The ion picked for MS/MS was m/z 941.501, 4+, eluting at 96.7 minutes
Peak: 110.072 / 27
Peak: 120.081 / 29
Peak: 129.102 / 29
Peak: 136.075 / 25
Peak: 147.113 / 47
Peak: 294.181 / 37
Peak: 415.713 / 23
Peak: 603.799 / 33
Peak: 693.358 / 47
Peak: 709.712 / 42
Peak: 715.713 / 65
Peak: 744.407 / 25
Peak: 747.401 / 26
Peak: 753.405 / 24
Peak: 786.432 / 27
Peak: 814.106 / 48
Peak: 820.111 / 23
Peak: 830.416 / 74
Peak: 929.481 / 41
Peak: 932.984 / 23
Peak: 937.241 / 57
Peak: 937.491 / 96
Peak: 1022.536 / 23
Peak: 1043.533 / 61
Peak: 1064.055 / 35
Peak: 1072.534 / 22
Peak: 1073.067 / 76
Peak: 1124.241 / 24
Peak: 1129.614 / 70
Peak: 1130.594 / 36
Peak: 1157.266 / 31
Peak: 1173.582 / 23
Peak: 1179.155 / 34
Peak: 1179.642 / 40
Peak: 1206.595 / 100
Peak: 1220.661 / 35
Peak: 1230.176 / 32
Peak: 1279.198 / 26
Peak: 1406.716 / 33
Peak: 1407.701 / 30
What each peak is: {"y1": 147.113, "y2": 294.181, "y6": 693.358, "y7": 830.416, "y7++": 415.713, "y8": 929.481, "y9": 1043.533, "y10": 1206.595, "y10++": 603.799, "y12": 1406.716, "y13++": 753.405, "b19++": 1022.536, "b20++": 1073.067, "b20+++": 715.713, "b21++": 1129.614, "b22++": 1179.155, "b22+++": 786.432, "b23+++": 820.111, "b24++": 1279.198, "b31+++": 1124.241, "b32+++": 1157.266, "y1-H2O": 129.102, "b20-H2O++": 1064.055, "b23-H2O++": 1220.661, "precursor-NH3++++": 937.241, "Imm-H": 110.072, "Imm-F": 120.081, "Imm-Y": 136.075, "precursor-NH3++++ isotope": 937.491}
Possible sequences:
1. EIAIHIGDRDNAVRNAALNTIVTVYNVHGDQVFK	90%
Elemental formula: C165H264N50O51; Theoretical neutral mass: 3761.9602 Da; Matched intensity: 78%; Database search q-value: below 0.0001; From protein: Cytoskeleton-associated protein 5 (Ckap5, A2AGT5); Protein positions: 1370-1403; Organism: Mus musculus; Neutral mass: 3761.975 Da; Order not fixed by the main ion series: E1-N19, G29-Q31

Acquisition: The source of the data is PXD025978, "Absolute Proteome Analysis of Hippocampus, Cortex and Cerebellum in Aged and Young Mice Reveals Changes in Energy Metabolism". Sampled organism(s): Mus musculus. Experimental condition: strain: C57BL/10J; extract: SDS lysate, MED FASP LysC and trypsin digest. Peptides were produced with trypsin as the protease. The measurements used Q Exactive HF as the mass spectrometer and HCD for fragmentation.